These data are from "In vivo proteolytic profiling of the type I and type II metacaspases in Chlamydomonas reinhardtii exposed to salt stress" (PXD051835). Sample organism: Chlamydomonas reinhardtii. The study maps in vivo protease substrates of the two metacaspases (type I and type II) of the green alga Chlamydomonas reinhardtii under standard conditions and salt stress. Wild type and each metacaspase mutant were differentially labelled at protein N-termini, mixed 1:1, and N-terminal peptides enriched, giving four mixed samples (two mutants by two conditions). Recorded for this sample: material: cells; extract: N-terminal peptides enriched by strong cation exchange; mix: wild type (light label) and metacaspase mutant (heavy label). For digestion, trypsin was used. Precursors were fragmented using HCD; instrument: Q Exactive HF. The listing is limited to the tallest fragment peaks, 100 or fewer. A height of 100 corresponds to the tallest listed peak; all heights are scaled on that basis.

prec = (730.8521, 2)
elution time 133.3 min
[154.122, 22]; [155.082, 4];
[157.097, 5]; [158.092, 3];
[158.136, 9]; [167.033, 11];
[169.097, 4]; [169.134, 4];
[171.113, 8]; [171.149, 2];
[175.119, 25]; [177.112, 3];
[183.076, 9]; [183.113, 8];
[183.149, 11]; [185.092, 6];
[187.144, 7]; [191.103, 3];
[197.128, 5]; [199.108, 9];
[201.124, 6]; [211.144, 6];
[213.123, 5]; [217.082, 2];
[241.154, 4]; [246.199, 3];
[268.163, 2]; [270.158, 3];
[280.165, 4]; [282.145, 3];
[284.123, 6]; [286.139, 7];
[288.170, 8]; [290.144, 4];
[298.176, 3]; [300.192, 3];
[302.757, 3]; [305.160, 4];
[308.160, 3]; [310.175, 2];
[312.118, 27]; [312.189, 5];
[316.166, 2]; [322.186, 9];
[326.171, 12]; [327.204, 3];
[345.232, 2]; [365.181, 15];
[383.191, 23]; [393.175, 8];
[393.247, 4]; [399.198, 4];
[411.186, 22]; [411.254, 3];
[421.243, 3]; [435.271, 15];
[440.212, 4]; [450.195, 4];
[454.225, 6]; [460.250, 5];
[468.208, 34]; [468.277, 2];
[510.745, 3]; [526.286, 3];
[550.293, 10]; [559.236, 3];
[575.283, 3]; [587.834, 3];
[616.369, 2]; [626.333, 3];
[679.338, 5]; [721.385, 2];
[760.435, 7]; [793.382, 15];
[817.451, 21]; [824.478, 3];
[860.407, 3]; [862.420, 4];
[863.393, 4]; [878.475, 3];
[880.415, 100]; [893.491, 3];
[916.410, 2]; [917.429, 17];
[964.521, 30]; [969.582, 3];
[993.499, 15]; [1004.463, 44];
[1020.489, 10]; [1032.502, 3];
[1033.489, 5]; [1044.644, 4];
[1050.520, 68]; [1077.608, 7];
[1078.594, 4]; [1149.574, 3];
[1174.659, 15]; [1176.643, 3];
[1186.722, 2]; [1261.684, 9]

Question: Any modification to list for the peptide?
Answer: Yes, this peptide has cyclisation to pyroglutamate on the N-terminus.

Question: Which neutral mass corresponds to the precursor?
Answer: Take the m/z, subtract 1.00728, multiply what remains by 2, and you get 1459.690 Da.

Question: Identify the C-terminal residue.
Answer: The residue is arginine (R).

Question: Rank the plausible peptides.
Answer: (-17.03)-QAEVGISNEDIFR 0.99

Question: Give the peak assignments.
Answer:
a2: 155.082
VG internal: 157.097
y1-17: 158.092
GI internal: 171.113
y1: 175.119
b2: 183.076
IS-18 internal: 183.113
IS internal: 201.124
a3: 284.123
EVG internal: 286.139
y2-17: 305.160
b3: 312.118
y2: 322.186
a4: 383.191
b4-18: 393.175
b4: 411.186
y3: 435.271
a5: 440.212
b5-18: 450.195
b5: 468.208
y4: 550.293
y5: 679.338
y6: 793.382
y7-17: 863.393
y7: 880.415
y8: 993.499
y9-18: 1032.502
y9-17: 1033.489
y9: 1050.520

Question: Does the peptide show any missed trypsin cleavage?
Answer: No, none.

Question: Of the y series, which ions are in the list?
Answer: y1, y2, y3, y4, y5, y6, y7, y8 and y9.

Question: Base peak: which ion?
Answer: m/z: 880.415 | Ion: y7 | Description: the last 7 residues (SNEDIFR), charge 1+